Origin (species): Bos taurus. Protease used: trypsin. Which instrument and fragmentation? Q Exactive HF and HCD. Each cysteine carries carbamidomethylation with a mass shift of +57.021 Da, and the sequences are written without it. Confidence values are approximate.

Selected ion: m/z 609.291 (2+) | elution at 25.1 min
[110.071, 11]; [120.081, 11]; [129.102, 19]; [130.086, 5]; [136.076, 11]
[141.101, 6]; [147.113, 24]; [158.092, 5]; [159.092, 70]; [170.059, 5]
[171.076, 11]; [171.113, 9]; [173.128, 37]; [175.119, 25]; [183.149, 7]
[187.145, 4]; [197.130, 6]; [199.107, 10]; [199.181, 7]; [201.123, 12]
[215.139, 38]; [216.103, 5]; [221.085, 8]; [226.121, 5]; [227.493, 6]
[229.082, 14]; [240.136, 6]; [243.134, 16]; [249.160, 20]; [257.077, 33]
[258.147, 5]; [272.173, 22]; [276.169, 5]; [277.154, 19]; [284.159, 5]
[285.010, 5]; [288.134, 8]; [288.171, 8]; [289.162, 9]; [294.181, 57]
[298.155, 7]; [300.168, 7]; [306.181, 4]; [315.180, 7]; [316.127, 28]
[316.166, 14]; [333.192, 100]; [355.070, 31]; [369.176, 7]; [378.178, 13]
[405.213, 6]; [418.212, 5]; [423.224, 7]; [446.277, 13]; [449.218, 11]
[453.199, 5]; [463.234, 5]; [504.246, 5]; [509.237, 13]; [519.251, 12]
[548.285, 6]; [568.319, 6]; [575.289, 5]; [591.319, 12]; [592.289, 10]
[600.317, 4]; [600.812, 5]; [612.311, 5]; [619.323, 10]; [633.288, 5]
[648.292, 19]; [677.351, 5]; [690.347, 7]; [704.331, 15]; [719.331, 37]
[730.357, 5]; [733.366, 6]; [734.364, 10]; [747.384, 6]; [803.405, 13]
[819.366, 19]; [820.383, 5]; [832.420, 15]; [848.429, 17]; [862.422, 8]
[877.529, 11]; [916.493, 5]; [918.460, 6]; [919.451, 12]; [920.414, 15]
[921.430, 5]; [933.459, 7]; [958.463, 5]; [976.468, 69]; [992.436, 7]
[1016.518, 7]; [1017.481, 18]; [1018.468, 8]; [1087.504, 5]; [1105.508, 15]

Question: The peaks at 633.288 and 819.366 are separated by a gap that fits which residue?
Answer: The gap is 186.078, which matches tryptophan (W), residue mass 186.079.

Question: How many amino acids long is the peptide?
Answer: 10 residues long.

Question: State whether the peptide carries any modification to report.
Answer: No modifications to list.

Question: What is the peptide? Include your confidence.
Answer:
1. SLPTWENENK: 0.99

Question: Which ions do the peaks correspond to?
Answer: immonium W at 159.092; a2 at 173.128; y1 at 147.113; y1-H2O at 129.102; y6 at 819.366; y8 at 1017.481; y7 at 920.414; y8^2 at 509.237; b2 at 201.123; y4 at 504.246; y1-NH3 at 130.086; y5 at 633.288

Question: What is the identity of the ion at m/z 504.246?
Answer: You are looking at y4 at m/z 504.246, which corresponds to the last 4 residues (NENK), charge 1+.

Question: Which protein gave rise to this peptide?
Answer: Cellular retinoic acid-binding protein 1 (CRABP1, P62964), residues 84 to 93.

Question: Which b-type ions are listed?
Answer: b2.

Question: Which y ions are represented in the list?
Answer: y1, y4, y5, y6, y7 and y8.